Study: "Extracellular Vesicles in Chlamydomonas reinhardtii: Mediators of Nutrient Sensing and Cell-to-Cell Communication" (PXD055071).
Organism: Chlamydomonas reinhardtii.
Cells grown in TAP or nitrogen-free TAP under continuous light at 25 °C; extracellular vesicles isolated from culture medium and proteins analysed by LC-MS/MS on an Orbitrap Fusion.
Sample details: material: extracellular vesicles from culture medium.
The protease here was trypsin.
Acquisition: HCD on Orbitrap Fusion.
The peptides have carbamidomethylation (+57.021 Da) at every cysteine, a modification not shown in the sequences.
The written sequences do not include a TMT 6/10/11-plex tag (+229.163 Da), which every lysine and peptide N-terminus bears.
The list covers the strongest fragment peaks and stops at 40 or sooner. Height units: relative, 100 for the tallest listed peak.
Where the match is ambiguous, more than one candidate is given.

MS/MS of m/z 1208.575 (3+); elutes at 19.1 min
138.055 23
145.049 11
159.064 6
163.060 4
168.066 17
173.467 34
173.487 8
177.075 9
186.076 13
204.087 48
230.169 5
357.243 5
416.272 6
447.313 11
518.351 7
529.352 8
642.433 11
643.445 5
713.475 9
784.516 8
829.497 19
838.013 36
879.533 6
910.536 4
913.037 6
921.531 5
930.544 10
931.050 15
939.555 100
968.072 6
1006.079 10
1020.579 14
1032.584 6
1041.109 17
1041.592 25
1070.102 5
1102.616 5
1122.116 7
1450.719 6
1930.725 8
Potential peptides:
* SVIIAAAN(HexNAc4Hex7)STAAK selected as M+2 (confidence 90%)
Modifications: an N-glycan of composition HexNAc4Hex7 on N8 | Formula: C142[13C]8H255N21[15N]2O77 | Share of listed intensity explained: 59% | Bond coverage: 7 of 12 | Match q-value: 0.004 | Observed mass: 3622.703 Da (M+2 peak) | Order not shown by the fragments: S1-V2, A7-T10, A12-K13
Fragment matches:
138.055 23 HexNAc fragment oxonium
145.049 11 n/a
159.064 6 n/a
163.060 4 n/a
168.066 17 HexNAc-2H2O oxonium
173.467 34 n/a
173.487 8 n/a
177.075 9 n/a
186.076 13 HexNAc-H2O oxonium
204.087 48 HexNAc oxonium
230.169 5 whole tag
357.243 5 n/a
416.272 6 b2
447.313 11 y2
518.351 7 y3
529.352 8 b3
642.433 11 b4
643.445 5 n/a
713.475 9 b5
784.516 8 b6
829.497 19 n/a
838.013 36 Y0(2+)
879.533 6 n/a
910.536 4 n/a
913.037 6 n/a
921.531 5 n/a
930.544 10 n/a
931.050 15 n/a
939.555 100 Y1(2+)
968.072 6 n/a
1006.079 10 n/a
1020.579 14 n/a
1032.584 6 n/a
1041.109 17 Y2(2+)
1041.592 25 n/a
1070.102 5 n/a
1102.616 5 n/a
1122.116 7 Y3(2+)
1450.719 6 n/a
1930.725 8 n/a